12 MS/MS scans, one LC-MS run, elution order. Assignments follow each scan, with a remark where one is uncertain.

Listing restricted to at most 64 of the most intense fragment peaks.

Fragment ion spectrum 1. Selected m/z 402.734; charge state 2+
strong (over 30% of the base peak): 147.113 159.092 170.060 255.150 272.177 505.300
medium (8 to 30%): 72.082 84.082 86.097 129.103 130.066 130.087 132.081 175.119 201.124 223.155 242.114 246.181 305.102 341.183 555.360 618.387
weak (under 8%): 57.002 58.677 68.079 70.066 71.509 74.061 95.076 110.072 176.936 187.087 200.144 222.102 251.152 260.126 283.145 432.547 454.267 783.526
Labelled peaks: imm V = 72.08; imm T = 74.06; imm K-NH3 = 84.08; imm L/I = 86.10; y1-H2O = 129.10; y1-NH3 = 130.09; y1 = 147.11; imm W = 159.09; int. TGT-H2O = 242.11; y2 = 246.18; int. TGT = 260.13; a2 = 272.18; y5 = 505.30; y6 = 618.39
Likeliest peptide: WLTGTVK
Conf.: strong, 85%
Lower-ranked matches: something else (very weak, 15%)

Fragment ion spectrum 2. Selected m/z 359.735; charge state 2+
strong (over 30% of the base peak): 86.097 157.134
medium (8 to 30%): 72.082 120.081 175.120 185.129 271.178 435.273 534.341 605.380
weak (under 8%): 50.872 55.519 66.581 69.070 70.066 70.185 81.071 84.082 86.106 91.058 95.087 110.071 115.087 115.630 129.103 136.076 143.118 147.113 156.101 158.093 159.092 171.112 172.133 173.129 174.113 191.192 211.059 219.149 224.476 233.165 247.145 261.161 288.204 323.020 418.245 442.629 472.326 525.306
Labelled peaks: nothing assigned
Likeliest peptide: unidentified

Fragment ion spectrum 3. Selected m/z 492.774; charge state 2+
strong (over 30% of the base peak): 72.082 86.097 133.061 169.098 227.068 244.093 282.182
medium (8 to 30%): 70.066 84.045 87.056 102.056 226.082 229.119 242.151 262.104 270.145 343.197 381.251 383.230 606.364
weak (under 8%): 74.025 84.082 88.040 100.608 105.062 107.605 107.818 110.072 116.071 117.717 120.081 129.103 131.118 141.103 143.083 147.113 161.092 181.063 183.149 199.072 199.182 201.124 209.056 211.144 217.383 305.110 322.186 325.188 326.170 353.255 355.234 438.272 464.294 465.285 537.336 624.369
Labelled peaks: imm P = 70.07; imm V = 72.08; imm E-H2O = 84.05; imm L/I = 86.10; imm N = 87.06; imm E = 102.06; y1 = 133.06; int. PA-CO = 141.10; int. PA = 169.10; int. VE-CO = 201.12; int. VE = 229.12; b2 = 242.15; y2-H2O = 244.09; y2 = 262.10; int. TPA = 270.15; int. PAL = 282.18; b3-H2O = 325.19; b3-NH3 = 326.17; b3 = 343.20; int. PALV = 381.25; int. TPAL = 383.23; b6-H2O = 606.36; b6 = 624.37
Likeliest peptide: LQTPALVEN
Conf.: moderate, 65%
Lower-ranked matches: something else (very weak, 35%)

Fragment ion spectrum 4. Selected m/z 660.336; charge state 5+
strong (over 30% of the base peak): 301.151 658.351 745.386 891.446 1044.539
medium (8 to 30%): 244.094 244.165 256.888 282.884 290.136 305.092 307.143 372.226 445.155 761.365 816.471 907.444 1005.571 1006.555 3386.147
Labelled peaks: nothing assigned
Likeliest peptide: no peptide assigned

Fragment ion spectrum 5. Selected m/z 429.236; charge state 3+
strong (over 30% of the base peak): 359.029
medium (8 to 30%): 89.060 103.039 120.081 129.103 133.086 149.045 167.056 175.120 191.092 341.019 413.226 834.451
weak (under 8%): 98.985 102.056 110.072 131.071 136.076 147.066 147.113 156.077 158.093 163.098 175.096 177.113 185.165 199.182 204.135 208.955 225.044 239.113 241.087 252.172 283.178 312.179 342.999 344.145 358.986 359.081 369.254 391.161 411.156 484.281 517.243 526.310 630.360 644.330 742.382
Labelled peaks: nothing assigned
Likeliest peptide: no confident match

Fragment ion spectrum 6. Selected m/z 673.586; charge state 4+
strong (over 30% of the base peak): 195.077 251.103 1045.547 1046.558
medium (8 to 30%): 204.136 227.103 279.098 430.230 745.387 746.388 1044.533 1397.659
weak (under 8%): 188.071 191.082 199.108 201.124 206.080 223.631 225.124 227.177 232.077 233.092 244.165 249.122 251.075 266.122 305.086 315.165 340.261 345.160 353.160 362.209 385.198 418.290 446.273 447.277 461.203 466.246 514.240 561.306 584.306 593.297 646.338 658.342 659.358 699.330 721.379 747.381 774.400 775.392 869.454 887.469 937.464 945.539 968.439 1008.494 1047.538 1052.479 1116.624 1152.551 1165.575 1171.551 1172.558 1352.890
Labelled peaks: nothing assigned
Likeliest peptide: unidentified

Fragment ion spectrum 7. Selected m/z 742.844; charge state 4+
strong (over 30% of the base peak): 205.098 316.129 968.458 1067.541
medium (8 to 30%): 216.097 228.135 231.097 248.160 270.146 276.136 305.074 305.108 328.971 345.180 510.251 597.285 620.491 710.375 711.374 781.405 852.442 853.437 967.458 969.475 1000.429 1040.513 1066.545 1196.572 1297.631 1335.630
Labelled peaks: nothing assigned
Likeliest peptide: unknown
Some peaks fit a peptide that may have been co-isolated: VSTEVDAALSFDTK [z=2] - y2 = 248.16; y5 = 597.29; y6 = 710.38; y7 = 781.41; y8 = 852.44; y10 = 1066.55

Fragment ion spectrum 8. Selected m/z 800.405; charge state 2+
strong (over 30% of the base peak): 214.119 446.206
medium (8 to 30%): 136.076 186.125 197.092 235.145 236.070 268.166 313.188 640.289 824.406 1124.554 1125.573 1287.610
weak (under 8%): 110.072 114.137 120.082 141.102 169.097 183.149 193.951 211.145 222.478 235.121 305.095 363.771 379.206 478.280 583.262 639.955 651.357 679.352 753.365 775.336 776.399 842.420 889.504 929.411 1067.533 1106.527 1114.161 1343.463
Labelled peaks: nothing assigned
Likeliest peptide: unassigned

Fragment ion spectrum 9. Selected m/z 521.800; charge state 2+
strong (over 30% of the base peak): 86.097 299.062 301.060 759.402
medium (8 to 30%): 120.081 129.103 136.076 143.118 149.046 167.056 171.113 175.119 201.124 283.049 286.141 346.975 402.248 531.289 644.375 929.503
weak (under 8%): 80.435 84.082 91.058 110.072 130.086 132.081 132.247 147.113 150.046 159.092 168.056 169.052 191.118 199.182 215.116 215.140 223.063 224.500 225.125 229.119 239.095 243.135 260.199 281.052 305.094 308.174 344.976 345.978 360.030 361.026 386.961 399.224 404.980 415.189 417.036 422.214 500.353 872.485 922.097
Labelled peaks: imm L/I = 86.10; a2 = 143.12; b2 = 171.11; y1 = 175.12; int. LD-CO = 201.12; y2-NH3 = 215.12; int. LE-CO = 215.14; int. LE-H2O = 225.13; int. LD = 229.12; int. LE = 243.14; int. GLD = 286.14; b4 = 399.22; y4 = 402.25; y5 = 531.29; y6 = 644.38; y7 = 759.40; y8 = 872.49; y9 = 929.50
Likeliest peptide: LGLDLEGLGR
Conf.: very strong, 98%

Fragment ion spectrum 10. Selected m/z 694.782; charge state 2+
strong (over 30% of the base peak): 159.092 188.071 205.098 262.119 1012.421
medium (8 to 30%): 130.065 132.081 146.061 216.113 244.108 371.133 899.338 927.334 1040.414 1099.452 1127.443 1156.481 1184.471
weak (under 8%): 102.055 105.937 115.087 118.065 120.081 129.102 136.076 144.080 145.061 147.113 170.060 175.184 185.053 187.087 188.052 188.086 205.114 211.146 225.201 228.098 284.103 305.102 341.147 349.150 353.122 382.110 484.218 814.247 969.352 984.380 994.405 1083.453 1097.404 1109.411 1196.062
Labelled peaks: nothing assigned
Likeliest peptide: none found

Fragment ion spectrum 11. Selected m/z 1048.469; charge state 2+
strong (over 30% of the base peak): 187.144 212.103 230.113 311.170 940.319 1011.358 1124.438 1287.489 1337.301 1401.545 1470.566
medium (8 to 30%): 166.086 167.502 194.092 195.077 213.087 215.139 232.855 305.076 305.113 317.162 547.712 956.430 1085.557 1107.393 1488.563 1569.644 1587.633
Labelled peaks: nothing assigned
Likeliest peptide: unknown

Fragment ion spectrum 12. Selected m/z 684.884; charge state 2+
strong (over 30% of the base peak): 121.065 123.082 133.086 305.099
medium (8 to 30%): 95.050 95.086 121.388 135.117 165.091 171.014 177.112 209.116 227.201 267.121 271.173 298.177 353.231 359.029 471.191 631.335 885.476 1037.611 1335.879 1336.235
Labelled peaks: nothing assigned
Likeliest peptide: none found

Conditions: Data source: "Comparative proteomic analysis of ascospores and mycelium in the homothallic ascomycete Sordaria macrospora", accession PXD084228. The sample derives from Sordaria macrospora. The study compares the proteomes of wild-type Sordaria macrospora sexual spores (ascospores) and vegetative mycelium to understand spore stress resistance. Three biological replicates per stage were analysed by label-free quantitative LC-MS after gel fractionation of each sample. Conditions of this sample: genotype: wild type; medium: SWG medium. The proteins underwent trypsin digestion. The spectra come from Q Exactive HF, and fragmentation was by HCD.